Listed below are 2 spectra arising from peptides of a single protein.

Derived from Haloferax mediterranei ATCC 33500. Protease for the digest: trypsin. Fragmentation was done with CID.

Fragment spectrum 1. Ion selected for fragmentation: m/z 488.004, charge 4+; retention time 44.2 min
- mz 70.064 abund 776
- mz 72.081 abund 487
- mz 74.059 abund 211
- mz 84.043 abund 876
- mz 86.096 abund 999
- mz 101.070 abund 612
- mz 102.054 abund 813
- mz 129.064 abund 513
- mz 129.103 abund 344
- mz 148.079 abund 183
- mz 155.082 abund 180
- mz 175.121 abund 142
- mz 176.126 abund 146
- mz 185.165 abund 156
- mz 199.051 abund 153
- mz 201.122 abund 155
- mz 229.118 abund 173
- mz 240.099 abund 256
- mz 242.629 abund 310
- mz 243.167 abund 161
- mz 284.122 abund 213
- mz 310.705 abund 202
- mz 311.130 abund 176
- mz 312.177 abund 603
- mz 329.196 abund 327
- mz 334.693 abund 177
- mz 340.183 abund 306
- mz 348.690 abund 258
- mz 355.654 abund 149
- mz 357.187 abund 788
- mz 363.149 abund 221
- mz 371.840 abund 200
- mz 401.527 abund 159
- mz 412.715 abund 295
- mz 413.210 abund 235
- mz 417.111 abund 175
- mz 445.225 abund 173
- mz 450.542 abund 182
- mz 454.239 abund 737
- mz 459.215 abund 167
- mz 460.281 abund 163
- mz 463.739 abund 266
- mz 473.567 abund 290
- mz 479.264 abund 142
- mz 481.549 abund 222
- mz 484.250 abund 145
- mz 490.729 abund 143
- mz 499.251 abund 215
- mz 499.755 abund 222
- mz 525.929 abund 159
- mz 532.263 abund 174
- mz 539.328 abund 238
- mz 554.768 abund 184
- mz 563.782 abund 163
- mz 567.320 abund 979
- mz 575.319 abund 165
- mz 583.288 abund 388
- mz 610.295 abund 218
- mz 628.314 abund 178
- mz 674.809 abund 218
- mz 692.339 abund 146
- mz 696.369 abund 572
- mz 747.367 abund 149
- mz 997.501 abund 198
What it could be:
1. RAEPLEQQATELGVDHR (confidence 0.99)
Peak assignments: 70.064 is immonium P | 72.081 is immonium V | 74.059 is immonium T | 84.043 is immonium E-18 | 86.096 is immonium L/I | 101.070 is immonium Q | 102.054 is immonium E | 148.079 is y2-17(2+) | 175.121 is y1 | 312.177 is y2 | 329.196 is a3 | 340.183 is y6-17(2+) | 348.690 is b6(2+) | 357.187 is b3 | 412.715 is b7(2+) | 413.210 is y7(2+) | 454.239 is b4 | 463.739 is y8(2+) | 499.251 is y9(2+) | 499.755 is y9(2+) isotope | 539.328 is a5 | 554.768 is y10-17(2+) | 567.320 is b5 | 583.288 is y5 | 696.369 is b6 | 997.501 is y9

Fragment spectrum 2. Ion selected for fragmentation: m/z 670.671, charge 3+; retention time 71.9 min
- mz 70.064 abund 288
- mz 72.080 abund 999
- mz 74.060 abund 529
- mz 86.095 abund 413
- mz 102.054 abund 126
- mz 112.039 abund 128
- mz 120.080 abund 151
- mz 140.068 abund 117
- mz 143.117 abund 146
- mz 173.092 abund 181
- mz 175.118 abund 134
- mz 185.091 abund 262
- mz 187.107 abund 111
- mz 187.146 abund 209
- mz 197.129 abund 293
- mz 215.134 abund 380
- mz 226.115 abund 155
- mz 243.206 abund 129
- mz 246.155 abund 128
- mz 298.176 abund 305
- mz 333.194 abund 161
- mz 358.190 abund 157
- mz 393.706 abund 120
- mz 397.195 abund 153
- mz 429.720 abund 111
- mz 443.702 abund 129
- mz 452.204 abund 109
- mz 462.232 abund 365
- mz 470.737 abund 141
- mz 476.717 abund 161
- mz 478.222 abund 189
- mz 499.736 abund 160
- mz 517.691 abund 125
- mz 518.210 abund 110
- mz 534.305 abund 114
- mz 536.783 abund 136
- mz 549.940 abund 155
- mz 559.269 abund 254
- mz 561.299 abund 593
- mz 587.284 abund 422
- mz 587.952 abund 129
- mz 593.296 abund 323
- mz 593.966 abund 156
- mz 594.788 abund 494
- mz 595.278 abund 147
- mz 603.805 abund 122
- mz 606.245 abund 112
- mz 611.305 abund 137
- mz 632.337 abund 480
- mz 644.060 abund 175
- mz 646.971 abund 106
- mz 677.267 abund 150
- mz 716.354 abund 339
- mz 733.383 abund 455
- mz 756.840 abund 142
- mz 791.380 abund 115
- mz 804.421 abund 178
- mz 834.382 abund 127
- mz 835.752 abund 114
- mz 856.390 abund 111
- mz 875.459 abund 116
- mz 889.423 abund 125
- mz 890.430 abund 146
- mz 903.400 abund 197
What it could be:
1. LTTPDTYELTAATAVESAR (confidence 0.99)
Peak assignments: 70.064 is immonium P | 72.080 is immonium V | 74.060 is immonium T | 86.095 is immonium L/I | 102.054 is immonium E | 173.092 is int(TA) | 175.118 is y1 | 187.146 is a2 | 197.129 is b2-18 | 246.155 is y2 | 298.176 is b3-18 | 333.194 is y3 | 358.190 is y7-18(2+) | 393.706 is y8-18(2+) | 429.720 is y9-17(2+) | 462.232 is y4 | 536.783 is y11-17(2+) | 561.299 is y5 | 611.305 is b6-18 | 632.337 is y6 | 716.354 is y7-17 | 733.383 is y7 | 804.421 is y8 | 875.459 is y9 | 889.423 is y17-18(2+) | 903.400 is b8-18

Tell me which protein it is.
Saccharopine dehydrogenase (HFX_6053, I3RAC0).

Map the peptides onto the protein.
RAEPLEQQATELGVDHR (35-51), LTTPDTYELTAATAVESAR (298-316).

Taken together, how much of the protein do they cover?
covered=36; length=353 residues; coverage=10%